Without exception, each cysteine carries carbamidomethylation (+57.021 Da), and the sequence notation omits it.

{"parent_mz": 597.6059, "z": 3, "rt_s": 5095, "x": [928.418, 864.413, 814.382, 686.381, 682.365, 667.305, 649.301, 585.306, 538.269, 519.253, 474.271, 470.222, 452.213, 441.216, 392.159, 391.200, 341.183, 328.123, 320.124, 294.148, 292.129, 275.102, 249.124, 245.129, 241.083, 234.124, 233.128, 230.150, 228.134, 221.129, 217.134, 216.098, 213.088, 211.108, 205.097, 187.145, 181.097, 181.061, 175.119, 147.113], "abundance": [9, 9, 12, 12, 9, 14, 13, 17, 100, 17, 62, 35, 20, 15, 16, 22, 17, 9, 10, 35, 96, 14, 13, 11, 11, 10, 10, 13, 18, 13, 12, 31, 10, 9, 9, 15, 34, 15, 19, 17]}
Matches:
  YQVQSQENFEPFM(+15.99)K [0.99]
Molecular formula: C80H115N19O26S
Cleavages seen: 10 of 13
Protein match: Fatty acid-binding protein, liver (Fabp1, P02692)
Protein positions: 7-20
Peak identities: y1 at 147.113, int(QS) at 216.098, int(PF-CO) at 217.134, int(QV) at 228.134, y2-CH4SO at 230.150, int(PF) at 245.129, b2-NH3 at 275.102, b2 at 292.129, y2 at 294.148, b3 at 391.200, y3 at 441.216, y4-CH4SO at 474.271, b4 at 519.253, y4 at 538.269, y5-H2O at 649.301, y5 at 667.305, y6 at 814.382, y7 at 928.418

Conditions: Taxonomy: Rattus norvegicus. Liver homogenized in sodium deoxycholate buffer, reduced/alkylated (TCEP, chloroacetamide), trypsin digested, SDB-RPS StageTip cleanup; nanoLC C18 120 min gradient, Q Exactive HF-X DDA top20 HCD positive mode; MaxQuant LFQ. The sample: strain: Sprague-Dawley; material: liver; treatment: disulfiram; dose: 100 mg/kg body weight; medium: standard diet; time: 12 weeks. The digesting enzyme was trypsin. Spectra were acquired by HCD fragmentation.